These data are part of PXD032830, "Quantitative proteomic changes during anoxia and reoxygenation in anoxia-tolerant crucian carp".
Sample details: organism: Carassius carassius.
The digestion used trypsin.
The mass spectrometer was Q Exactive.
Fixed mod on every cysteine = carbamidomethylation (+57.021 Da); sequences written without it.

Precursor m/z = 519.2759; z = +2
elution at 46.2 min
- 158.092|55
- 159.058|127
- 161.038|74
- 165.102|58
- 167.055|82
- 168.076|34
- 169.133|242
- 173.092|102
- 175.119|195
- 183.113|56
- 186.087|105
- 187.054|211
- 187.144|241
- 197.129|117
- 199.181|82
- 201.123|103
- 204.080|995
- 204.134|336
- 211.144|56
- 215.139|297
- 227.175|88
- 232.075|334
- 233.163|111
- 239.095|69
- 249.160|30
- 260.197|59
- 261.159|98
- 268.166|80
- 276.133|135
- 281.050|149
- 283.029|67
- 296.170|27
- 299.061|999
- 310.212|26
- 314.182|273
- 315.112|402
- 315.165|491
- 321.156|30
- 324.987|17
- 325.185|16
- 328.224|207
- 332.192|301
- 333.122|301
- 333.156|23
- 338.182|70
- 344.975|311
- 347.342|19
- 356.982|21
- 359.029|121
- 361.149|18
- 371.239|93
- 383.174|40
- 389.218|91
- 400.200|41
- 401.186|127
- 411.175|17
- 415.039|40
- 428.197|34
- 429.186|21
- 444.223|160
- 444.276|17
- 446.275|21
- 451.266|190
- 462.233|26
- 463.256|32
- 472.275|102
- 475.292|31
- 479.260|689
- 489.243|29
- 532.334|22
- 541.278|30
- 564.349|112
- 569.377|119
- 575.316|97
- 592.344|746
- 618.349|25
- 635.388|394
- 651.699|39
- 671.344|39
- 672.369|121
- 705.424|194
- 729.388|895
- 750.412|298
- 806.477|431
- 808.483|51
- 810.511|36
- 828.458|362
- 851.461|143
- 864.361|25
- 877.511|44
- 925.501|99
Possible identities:
#1 CATILFQGK	very high
Modified residues: only the fixed ones | Calculated monoisotopic mass: 1036.5376 Da | Mass error: -0.3 ppm | Explained intensity: 42% | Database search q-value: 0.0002 | Order not fixed by the main ion series: G8-K9
Fragment annotation: y2 204.134; y3 332.192; y4 479.260; y5 592.344; y6 705.424; y7 806.477; y8 877.511; b2 232.075; b3 333.122; y3-H2O 314.182; y3-NH3 315.165; y4-NH3 462.233; y5-NH3 575.316; b3-H2O 315.112; b4-H2O 428.197; b5-H2O 541.278; a2 204.080; internal TIL-H2O 310.212; internal TIL 328.224; internal FQG 333.156; internal LFQ 389.218; internal TILF 475.292